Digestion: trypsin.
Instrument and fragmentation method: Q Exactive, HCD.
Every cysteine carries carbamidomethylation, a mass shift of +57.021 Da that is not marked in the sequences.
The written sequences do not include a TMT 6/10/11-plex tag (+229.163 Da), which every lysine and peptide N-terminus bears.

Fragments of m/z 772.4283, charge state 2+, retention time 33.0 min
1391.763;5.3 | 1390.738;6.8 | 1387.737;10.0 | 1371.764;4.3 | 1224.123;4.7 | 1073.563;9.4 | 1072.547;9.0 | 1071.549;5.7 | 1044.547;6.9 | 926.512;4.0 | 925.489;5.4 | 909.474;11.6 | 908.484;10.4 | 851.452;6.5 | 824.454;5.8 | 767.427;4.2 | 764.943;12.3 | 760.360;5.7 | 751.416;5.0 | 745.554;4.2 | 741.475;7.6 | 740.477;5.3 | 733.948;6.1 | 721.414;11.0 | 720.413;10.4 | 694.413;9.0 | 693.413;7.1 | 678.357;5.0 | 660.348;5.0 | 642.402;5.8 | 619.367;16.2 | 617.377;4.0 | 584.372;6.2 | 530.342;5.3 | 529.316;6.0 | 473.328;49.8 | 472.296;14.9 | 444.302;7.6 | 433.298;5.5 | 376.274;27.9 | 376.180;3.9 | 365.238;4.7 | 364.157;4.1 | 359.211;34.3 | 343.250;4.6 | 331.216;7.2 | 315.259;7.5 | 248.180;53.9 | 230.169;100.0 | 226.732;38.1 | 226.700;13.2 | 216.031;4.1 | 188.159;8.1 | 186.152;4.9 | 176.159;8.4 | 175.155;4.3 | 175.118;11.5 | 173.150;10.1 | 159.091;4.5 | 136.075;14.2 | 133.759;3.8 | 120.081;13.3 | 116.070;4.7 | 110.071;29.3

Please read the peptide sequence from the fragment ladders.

The neutral mass of the precursor (m/z 772.4283, 2+) is 1542.842 Da.

For the y series, read from the C-terminus and start from water plus a proton (19.018):
y1 376.274: +357.256 = K(+229.16)
y2 473.328: +97.054 = P
y4 693.413: +220.085 = a mass that would fit G + Y
y5 824.454: +131.041 = M
y6 925.489: +101.035 = T
y7 1072.547: +147.058 = F
What remains between the final y ion and the whole peptide (MH+)? 471.30 = a mass that would fit E + L/I, after taking off the terminal +229.16

For the b series, read from the N-terminus and start from a proton (1.007):
b1 359.211: +358.204 = E with the terminal +229.16
b2 472.296: +113.085 = L/I
b3 619.367: +147.071 = F
b4 720.413: +101.046 = T
b5 851.452: +131.039 = M
b6 908.484: +57.032 = G
b7 1071.549: +163.065 = Y
Interval from the last b ion to the full peptide (MH+ less H2O): 454.29 = a gap that this step does not resolve

EIFTMGYPK matches; calculated mass 1542.852 Da. The mass differences alone cannot distinguish L from I.

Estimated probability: 99%
Assigned peaks:
120.081,immonium F
136.075,immonium Y
230.169,intact tag
331.216,a1
359.211,b1
376.274,y1
444.302,a2
472.296,b2
473.328,y2
619.367,b3
693.413,y4
720.413,b4
824.454,y5
851.452,b5
908.484,b6
909.474,b6 isotope
925.489,y6
1071.549,b7
1072.547,y7
1073.563,y7 isotope